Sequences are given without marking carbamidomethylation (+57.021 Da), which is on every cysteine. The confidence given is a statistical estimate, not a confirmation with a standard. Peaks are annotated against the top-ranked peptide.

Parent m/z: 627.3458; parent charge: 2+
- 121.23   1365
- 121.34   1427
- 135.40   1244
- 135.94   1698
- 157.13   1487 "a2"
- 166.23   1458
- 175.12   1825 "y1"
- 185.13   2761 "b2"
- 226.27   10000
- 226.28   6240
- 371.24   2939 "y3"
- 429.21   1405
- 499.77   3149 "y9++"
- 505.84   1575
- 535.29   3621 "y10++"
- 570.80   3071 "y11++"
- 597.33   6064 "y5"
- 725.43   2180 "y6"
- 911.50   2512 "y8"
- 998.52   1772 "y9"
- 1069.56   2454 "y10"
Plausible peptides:
#1 LAASGEKPEPVR [0.99]
Formula: C54H92N16O18
Theoretical neutral mass: 1252.6776 Da
Cleavages seen: 8 of 11
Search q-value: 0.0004
Protein: Uncharacterized protein (CHLRE_08g360900v5, A8J493)
Protein's organism: Chlamydomonas reinhardtii
Observed mass: 1252.677 Da
Order not shown by the fragments: G5-E6, P8-E9, P10-V11

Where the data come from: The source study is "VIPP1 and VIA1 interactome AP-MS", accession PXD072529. Species listed for the study: Synechocystis sp. PCC 6803 and Chlamydomonas reinhardtii. Conditions of this sample: extract: co-immunoprecipitation eluate, in-gel trypsin digest. Protease for the digest: trypsin. Peptides were fragmented with HCD.